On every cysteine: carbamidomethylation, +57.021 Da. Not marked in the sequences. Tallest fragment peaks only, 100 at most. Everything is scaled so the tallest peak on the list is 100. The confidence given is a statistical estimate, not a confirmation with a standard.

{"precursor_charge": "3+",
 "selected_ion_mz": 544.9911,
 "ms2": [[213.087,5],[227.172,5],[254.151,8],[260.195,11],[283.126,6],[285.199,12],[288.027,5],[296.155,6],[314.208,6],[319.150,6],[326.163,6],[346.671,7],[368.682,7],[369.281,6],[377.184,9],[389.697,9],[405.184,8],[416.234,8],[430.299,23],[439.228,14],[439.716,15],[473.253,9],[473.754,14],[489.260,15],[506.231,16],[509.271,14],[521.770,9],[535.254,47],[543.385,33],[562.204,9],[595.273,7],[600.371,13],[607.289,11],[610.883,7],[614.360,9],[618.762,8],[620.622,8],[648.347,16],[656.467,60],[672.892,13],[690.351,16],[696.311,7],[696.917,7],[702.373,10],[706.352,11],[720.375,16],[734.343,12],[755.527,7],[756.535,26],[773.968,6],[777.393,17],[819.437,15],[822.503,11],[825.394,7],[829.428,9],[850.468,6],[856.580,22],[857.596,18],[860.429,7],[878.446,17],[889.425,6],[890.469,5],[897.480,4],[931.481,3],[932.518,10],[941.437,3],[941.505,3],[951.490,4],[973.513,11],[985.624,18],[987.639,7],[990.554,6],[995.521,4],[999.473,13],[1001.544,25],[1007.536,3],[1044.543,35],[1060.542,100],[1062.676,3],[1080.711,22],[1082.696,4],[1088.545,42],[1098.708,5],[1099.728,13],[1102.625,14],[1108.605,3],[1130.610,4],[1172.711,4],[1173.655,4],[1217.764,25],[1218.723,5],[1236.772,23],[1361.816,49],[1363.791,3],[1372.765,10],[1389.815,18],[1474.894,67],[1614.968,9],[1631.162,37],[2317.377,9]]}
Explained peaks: 254.151 b3, 260.195 y2, 314.208 TVI internal, 430.299 y4, 439.716 b9++, 489.260 b10++, 535.254 b6, 543.385 y5, 648.347 b7, 656.467 y6, 755.527 y7, 773.968 y15-NH3++, 777.393 b8, 856.580 y8, 860.429 b9-H2O, 878.446 b9, 985.624 y9, 1080.711 y10-H2O, 1098.708 y10, 1217.764 y11-H2O, 1218.723 y11-NH3, 1361.816 y13-H2O, 1474.894 y14-H2O
Ranking: {"S[Dehydrated]ALSGHLETVILGLLK": "uncertain, 60%", "SALS[Dehydrated]GHLETVILGLLK": "outside chance, 25%", "none of these": "outside chance, 15%"}
The doubt is over which residue is modified.
Protein: Annexin A2 (Anxa2, P07356)
Measured neutral mass: 1631.951 Da

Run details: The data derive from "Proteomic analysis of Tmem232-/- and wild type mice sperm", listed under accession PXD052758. The sample is from Mus musculus. Conditions of this sample: material: sperm from caudal epididymis; time: 8 weeks old; multiplexed genotypes: Tmem232 knockout and wild type. Proteolysis: trypsin. MS used: timsTOF Pro. Where isotope peaks gave a fragment's charge, it was converted to its singly charged m/z.